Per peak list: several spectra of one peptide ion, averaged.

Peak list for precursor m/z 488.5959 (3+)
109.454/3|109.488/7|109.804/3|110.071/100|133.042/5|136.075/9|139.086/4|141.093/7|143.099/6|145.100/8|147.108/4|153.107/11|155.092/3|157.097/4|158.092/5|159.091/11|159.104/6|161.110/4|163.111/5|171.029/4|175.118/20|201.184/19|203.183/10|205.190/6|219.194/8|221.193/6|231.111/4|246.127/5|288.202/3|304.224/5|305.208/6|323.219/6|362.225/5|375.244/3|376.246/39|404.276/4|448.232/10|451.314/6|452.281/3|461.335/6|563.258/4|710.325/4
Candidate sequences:
- (+304.21)-ALHQFDC(+57.02)LR [0.99]
Formula: C57[13C]7H102N19[15N]O17S; Theoretical neutral mass: 1462.7658 Da; Share of listed intensity explained: 52%; Source protein: Asparagine synthetase [glutamine-hydrolyzing] 2 (ASN2, Q9LV77); Taxon: Arabidopsis thaliana; Residues whose order the peaks leave open: L2-Q4
Labelled peaks:
mz,ion
175.118,y1
288.202,y2
448.232,y3
563.258,y4
710.325,y5
376.246,b1
158.092,y1-NH3
461.335,a2
110.071,immonium H
133.042,immonium C(cam)
305.208,intact tag

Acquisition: The biological material was derived from Arabidopsis thaliana. Fragmentation used: HCD.